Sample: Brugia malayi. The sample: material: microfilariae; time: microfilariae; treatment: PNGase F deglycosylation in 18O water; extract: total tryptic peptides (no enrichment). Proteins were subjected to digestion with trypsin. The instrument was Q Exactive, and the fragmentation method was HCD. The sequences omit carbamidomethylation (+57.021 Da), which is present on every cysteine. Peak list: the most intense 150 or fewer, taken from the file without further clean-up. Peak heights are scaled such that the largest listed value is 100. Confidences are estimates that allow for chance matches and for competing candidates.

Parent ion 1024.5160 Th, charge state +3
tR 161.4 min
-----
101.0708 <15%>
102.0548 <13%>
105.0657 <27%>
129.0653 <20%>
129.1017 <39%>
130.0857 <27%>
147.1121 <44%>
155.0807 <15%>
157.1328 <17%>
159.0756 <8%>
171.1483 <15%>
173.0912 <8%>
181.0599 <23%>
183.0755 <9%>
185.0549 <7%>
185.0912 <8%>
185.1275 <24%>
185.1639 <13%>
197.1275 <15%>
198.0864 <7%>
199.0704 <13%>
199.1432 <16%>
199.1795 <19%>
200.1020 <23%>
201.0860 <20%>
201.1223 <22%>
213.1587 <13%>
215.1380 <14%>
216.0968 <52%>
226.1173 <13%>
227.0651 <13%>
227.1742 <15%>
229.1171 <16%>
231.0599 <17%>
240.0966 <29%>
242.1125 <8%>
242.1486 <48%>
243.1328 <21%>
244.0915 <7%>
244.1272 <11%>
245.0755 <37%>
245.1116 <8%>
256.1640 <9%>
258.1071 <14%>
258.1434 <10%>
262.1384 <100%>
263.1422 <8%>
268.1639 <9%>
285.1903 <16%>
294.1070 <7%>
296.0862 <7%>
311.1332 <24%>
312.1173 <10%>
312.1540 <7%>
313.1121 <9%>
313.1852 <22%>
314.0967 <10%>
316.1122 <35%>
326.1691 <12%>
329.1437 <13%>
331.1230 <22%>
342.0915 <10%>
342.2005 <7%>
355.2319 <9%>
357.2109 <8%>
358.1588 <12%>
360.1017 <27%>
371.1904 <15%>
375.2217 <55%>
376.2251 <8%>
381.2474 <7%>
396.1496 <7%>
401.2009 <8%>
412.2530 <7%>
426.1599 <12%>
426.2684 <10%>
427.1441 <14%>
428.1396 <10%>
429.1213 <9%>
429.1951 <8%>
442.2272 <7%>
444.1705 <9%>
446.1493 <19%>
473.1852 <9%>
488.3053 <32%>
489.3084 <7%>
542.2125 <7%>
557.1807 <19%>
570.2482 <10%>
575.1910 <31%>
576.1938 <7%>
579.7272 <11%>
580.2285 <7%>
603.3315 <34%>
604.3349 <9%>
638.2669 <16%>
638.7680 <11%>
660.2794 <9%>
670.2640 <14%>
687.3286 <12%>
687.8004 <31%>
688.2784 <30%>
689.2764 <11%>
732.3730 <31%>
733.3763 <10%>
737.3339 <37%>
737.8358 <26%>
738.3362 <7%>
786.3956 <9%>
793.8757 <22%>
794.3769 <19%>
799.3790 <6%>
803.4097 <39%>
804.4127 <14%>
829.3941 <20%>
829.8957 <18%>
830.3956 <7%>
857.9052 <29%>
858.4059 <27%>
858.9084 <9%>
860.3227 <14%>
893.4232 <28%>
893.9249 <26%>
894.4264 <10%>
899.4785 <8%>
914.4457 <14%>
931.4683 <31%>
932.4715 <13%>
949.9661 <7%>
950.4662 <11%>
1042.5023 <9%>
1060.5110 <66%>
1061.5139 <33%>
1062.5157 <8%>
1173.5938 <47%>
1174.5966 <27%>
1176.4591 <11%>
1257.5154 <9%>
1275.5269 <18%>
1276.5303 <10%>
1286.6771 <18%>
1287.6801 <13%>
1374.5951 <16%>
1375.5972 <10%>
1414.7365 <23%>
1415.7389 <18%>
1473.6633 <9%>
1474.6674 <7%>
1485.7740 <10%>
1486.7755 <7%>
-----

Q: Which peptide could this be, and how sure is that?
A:
* SQDDEIGDGTTGVVVLAGALLEQAEDLLDK (confident, 99%)

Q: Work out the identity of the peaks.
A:
101.0708,Q immonium
102.0548,E immonium
129.0653,internal-AG
129.1017,y1-H2O
130.0857,y1-NH3
147.1121,y1
157.1328,internal-LA-CO
159.0756,internal-GT
171.1483,internal-VV-CO
173.0912,internal-AE-CO
183.0755,internal-AE-H2O
185.1275,internal-LA
185.1639,internal-VL-CO
198.0864,b2-H2O
199.0704,b2-NH3
199.1432,internal-VV
199.1795,internal-LL-CO
200.1020,internal-QA
201.0860,internal-AE
201.1223,internal-DL-CO
213.1587,internal-VL
215.1380,internal-EI-CO
216.0968,b2
227.0651,internal-DE-H2O
227.1742,internal-LL
229.1171,internal-DL
231.0599,internal-DD
240.0966,internal-EQ-H2O
242.1486,internal-LAG
243.1328,internal-EI
244.0915,internal-QD
244.1272,y2-H2O
245.0755,internal-DE
245.1116,y2-NH3
256.1640,internal-GVV
258.1071,internal-EQ
258.1434,internal-TGV
262.1384,y2
263.1422,y2 M+1
311.1332,internal-EQA-H2O
313.1121,b3-H2O
313.1852,internal-LAGA
314.0967,b3-NH3
316.1122,internal-AED
329.1437,internal-EQA
331.1230,b3
342.0915,internal-DDE-H2O
342.2005,internal-DLL
355.2319,internal-GVVV
357.2109,y3-H2O
358.1588,internal-DEI
360.1017,internal-DDE
371.1904,internal-LEQ
375.2217,y3
376.2251,y3 M+1
428.1396,b4-H2O
429.1213,b4-NH3
429.1951,internal-AEDL
442.2272,internal-LEQA
444.1705,internal-QAED
446.1493,b4
473.1852,internal-DDEI
488.3053,y4
489.3084,y4 M+1
557.1807,b5-H2O
575.1910,b5
576.1938,b5 M+1
603.3315,y5
604.3349,y5 M+1
660.2794,a6
670.2640,b6-H2O
688.2784,b6
689.2764,b6 M+1
732.3730,y6
733.3763,y6 M+1
803.4097,y7
804.4127,y7 M+1
860.3227,b8
914.4457,y8-NH3
931.4683,y8
932.4715,y8 M+1
1042.5023,y9-H2O
1060.5110,y9
1061.5139,y9 M+1
1062.5157,y9 M+2
1173.5938,y10
1174.5966,y10 M+1
1176.4591,b12
1257.5154,b13-H2O
1275.5269,b13
1276.5303,b13 M+1
1286.6771,y11
1287.6801,y11 M+1
1374.5951,b14
1375.5972,b14 M+1
1414.7365,y13
1415.7389,y13 M+1
1473.6633,b15
1474.6674,b15 M+1
1485.7740,y14
1486.7755,y14 M+1

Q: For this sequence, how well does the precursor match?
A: Theory gives m/z 1024.5137; the error is then +2.2 ppm.

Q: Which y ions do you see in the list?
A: y1, y2, y3, y4, y5, y6, y7, y8, y9, y10, y11, y13 and y14.